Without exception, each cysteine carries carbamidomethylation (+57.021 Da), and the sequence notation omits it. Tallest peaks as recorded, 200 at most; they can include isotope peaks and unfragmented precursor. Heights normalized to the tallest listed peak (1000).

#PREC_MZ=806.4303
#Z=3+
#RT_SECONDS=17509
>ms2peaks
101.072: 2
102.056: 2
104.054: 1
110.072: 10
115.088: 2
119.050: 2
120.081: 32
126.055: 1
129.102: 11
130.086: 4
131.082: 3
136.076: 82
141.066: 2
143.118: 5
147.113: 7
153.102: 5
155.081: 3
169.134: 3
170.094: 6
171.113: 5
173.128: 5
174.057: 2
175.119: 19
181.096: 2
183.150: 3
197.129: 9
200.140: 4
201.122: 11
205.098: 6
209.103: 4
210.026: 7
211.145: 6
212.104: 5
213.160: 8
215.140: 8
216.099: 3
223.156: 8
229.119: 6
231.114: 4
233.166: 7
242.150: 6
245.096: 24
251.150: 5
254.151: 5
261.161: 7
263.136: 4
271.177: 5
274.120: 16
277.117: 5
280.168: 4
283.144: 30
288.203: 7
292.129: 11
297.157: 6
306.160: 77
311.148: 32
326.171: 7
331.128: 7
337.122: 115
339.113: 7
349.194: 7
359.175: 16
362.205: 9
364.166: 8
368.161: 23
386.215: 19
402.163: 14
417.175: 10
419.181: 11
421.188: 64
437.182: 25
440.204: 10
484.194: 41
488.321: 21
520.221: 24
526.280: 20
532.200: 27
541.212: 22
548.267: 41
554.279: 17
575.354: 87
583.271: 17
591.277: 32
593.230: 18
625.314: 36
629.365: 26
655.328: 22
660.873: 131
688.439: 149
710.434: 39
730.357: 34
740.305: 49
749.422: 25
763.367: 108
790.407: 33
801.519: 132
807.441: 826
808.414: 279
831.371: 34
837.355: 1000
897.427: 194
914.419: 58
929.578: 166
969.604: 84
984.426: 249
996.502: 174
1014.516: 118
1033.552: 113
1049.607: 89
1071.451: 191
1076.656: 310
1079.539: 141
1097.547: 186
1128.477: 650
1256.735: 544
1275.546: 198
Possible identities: {"HIGM(+15.99)VAGGTGVTPM(+15.99)FQLLSSILR": 0.99}
Molecular formula: C106H177N29O31S2 | Precursor mass error: +3.5 ppm | Explained intensity: 33% | Bond coverage: 14 of 22 | Source protein: NADH-cytochrome b5 reductase (BN1205_071810, B9PLM9) | Protein's organism: Toxoplasma gondii
Assigned peaks: imm Q at 101.072, imm M at 104.054, imm H at 110.072, imm F at 120.081, y1 at 175.119, GGT internal at 216.099, a2 at 223.156, b2 at 251.150, y2-NH3 at 271.177, y2 at 288.203, y4 at 488.321, PM(+15.99)FQ internal at 520.221, a5 at 526.280, b5 at 554.279, y5 at 575.354, b6 at 625.314, y11^2 at 660.873, y6 at 688.439, y7 at 801.519, b10 at 897.427, y8 at 929.578, b11 at 996.502, b12-CH4SO at 1033.552, y9 at 1076.656, b12-H2O at 1079.539, b12 at 1097.547, y11-CH4SO at 1256.735

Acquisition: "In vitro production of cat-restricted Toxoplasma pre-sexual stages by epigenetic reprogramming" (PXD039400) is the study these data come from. Species listed for the study: Homo sapiens and Toxoplasma gondii RH. Recorded for this sample: strain: RH AP2XII-1 mAID / AP2XI-2 mAID; material: infected human foreskin fibroblast cells; genotype: AP2XII-1 and AP2XI-2 conditional double knockdown (auxin-inducible degron); treatment: indole-3-acetic acid (AP2 depletion); time: 48 h; medium: DMEM with 10% fetal bovine serum. Proteins were cut into peptides with trypsin. MS used: Q Exactive HF.